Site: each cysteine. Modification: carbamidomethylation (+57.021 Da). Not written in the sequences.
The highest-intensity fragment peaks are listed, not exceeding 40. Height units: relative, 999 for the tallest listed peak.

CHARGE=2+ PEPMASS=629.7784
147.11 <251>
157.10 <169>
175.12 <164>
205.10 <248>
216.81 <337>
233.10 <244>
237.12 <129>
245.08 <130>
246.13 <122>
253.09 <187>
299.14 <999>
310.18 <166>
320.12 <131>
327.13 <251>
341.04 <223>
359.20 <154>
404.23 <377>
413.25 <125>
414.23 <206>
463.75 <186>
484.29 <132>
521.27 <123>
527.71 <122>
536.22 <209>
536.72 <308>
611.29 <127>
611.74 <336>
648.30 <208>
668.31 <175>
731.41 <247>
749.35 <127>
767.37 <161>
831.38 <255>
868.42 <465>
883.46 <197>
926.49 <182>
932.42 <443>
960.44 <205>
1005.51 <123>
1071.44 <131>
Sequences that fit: {"YYTYM(ox)IM(ox)NK": "99%"}
Mods: oxidation on M5 and oxidation on M7; Theoretical neutral mass: 1257.5410 Da; Precursor error: +1.0 ppm; Explained intensity: 34%; Bonds covered: 5 of 8; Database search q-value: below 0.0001; Protein's organism: Bos taurus; Observed mass: 1257.542 Da; Stretches of unproven order: I6-N8
Fragment matches:
147.11 y1
299.14 a2
327.13 b2
521.27 y4
668.31 y5
767.37 y6-CH4SO
831.38 y6
868.42 y7-CH4SO
932.42 y7

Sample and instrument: The sample is from Bos taurus. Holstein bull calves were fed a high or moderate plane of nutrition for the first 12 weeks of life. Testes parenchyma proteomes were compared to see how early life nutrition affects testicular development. Protease for the digest: trypsin. Instrument: Q Exactive (fragmentation by HCD).